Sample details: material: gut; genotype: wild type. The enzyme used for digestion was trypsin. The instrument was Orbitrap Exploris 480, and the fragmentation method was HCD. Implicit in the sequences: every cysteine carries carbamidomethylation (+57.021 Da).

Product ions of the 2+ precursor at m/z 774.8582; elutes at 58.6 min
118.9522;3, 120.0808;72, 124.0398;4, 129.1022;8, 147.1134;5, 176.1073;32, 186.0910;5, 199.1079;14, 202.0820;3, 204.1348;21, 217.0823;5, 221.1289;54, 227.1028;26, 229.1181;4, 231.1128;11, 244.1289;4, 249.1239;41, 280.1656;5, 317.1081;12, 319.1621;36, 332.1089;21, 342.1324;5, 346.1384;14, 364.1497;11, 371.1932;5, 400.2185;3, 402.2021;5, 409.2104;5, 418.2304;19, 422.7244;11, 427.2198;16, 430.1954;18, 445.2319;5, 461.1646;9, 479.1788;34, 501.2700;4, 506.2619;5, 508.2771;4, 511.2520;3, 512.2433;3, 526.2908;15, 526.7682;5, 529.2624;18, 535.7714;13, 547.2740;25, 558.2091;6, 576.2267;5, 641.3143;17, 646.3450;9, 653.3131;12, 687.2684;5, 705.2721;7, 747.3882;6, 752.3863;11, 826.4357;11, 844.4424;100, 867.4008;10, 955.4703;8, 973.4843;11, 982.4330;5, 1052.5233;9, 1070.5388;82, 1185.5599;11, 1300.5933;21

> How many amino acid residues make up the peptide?
14 amino acid residues.

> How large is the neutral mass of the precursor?
1547.702 Da, i.e. (m/z − 1.00728) × 2.

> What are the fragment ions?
{"147.1134": "y(1) +K", "204.1348": "y(2) +G", "319.1621": "y(3) +N(+0.98)", "418.2304": "y(4) +V", "547.2740": "y(5) +E", "646.3450": "y(6) +V", "747.3882": "y(7) +T", "844.4424": "y(8) +P", "422.7244": "y(8)^2", "973.4843": "y(9) +E", "1070.5388": "y(10) +P", "535.7714": "y(10)^2", "1185.5599": "y(11) +D", "1300.5933": "y(12) +D", "249.1239": "b(2) +FT", "364.1497": "b(3) +D", "479.1788": "b(4) +D", "576.2267": "b(5) +P", "705.2721": "b(6) +E", "129.1022": "y(1)-H2O", "400.2185": "y(4)-H2O", "529.2624": "y(5)-H2O", "826.4357": "y(8)-H2O", "955.4703": "y(9)-H2O", "1052.5233": "y(10)-H2O", "526.7682": "y(10)-H2O^2", "231.1128": "b(2)-H2O", "346.1384": "b(3)-H2O", "461.1646": "b(4)-H2O", "687.2684": "b(6)-H2O", "221.1289": "a(2)", "199.1079": "int(PT)", "217.0823": "int(TD)", "227.1028": "int(PE)", "229.1181": "int(VE)", "332.1089": "int(TDD)", "342.1324": "int(DPE)", "427.2198": "int(EPTV)", "526.2908": "int(PTVEV)", "641.3143": "int(PTVEVN(+0.98))", "653.3131": "int(PEPTVE)", "120.0808": "imm(F)"}

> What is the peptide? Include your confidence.
#1 FTDDPEPTVEVN(+0.98)GK (99%)

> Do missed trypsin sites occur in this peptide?
There are none.

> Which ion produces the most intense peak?
At m/z 844.4424 the ion is y(8), which denotes the last 8 residues (PTVEVNGK), charge 1+.

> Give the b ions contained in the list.
b2, b3, b4, b5 and b6.

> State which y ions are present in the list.
y1, y2, y3, y4, y5, y6, y7, y8, y9, y10, y11 and y12.